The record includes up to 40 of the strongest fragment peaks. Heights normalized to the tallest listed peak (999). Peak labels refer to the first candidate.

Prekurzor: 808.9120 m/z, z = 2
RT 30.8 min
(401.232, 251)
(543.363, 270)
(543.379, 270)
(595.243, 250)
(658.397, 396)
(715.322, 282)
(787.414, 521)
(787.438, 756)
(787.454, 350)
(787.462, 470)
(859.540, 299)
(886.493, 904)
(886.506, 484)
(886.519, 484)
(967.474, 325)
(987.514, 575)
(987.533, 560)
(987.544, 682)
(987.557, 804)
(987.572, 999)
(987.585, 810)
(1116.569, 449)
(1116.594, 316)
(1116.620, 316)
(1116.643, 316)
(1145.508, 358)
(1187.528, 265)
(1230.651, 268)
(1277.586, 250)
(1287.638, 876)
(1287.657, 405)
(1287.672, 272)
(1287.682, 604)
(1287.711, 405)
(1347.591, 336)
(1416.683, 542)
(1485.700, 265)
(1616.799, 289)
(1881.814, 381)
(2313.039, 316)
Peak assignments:
543.363  y5
658.397  y6
787.438  y7
886.493  y8
987.544  y9
1116.594  y10
1230.651  y11
1287.657  y12
1416.683  y13
1187.528  b11
1485.700  b14
1616.799  prec
Best match: ISEGNETVEDIAARL - 99%
Modifications: none
Calculated monoisotopic mass: 1615.8053 Da
Intensity explained: 30%
Bond coverage: 11 of 14

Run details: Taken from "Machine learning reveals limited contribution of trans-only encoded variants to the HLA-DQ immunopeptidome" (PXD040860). The sample under study is from Homo sapiens. HLA-DQ affinity purification with SPVL3 antibody from cell pellets, acid elution, offline C18 RP-HPLC fractionation at pH 2 (2-min fractions), with iRT peptides added; nanoLC C18 gradient, TripleTOF 5600, positive mode IDA with CID. Experimental condition: run type: fraction series; strain: IHW09060; material: HLA-homozygous B lymphoblastoid cells; medium: RPMI with 15% fetal bovine serum and sodium pyruvate; extract: HLA-DQ-bound peptides (SPVL3 antibody affinity eluate); fraction: RP-HPLC fraction 23. No protease was added before measurement. The experiment used TripleTOF 5600 as its mass spectrometer.